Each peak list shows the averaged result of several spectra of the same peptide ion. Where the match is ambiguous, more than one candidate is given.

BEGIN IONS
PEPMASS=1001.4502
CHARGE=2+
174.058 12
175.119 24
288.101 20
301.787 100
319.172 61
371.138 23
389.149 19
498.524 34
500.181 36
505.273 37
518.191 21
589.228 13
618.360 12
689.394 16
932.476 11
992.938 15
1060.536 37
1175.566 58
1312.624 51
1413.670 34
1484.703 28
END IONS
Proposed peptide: (ac)-MNTEATHDQNEALTTGAR, probability 99%
Modifications: acetylation on the N-terminus
Bond coverage: 13 of 17
Residues whose order the peaks leave open: N10-E11, T14-A17
Interpreted peaks:
175.119 → y1
505.273 → y5
618.360 → y6
689.394 → y7
932.476 → y9
1060.536 → y10
1175.566 → y11
1312.624 → y12
1413.670 → y13
1484.703 → y14
174.058 → b1
288.101 → b2
389.149 → b3
518.191 → b4
589.228 → b5
371.138 → b3-18
500.181 → b4-18
992.938 → precursor-17^2+

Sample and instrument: The sample was prepared from Escherichia coli. MS/MS fragmentation: HCD.